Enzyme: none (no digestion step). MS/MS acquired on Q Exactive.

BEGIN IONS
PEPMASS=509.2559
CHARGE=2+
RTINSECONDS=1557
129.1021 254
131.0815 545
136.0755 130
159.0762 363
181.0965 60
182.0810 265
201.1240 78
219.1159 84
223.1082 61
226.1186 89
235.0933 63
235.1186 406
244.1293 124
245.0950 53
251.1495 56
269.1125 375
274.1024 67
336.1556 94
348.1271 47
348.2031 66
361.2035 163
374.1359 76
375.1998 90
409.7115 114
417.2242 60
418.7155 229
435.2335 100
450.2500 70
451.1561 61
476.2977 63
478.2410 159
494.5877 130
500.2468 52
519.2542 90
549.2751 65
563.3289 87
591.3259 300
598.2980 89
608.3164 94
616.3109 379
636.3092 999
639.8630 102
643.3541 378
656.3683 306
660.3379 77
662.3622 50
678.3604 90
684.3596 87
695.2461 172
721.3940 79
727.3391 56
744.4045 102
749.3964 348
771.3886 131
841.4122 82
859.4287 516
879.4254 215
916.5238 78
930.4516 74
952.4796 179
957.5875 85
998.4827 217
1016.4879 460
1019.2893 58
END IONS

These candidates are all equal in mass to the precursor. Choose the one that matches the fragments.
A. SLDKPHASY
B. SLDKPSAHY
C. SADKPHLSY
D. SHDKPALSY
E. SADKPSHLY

SADKPHLSY, listed as C. The number of matched b and y ions is 8 for A, 4 for B, 12 for C, 7 for D and 9 for E.

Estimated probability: 99%
Peak identities: [(131.0815, "a2+"), (136.0755, "imm(Y)"), (159.0762, "b2+"), (182.0810, "y1+"), (201.1240, "int. LS"), (235.1186, "int. PH"), (244.1293, "int. DK"), (251.1495, "int. HL"), (269.1125, "y2+"), (274.1024, "b3+"), (348.2031, "int. PHL"), (375.1998, "b7++"), (409.7115, "b8-H2O++"), (418.7155, "b8++"), (435.2335, "int. PHLS"), (476.2977, "int. KPHL"), (478.2410, "int. DKPH"), (500.2468, "precursor-H2O++"), (519.2542, "y4+"), (598.2980, "y5-H2O+"), (608.3164, "a6+"), (616.3109, "y5+"), (636.3092, "b6+"), (721.3940, "a7+"), (744.4045, "y6+"), (749.3964, "b7+"), (841.4122, "y7-H2O+"), (859.4287, "y7+")]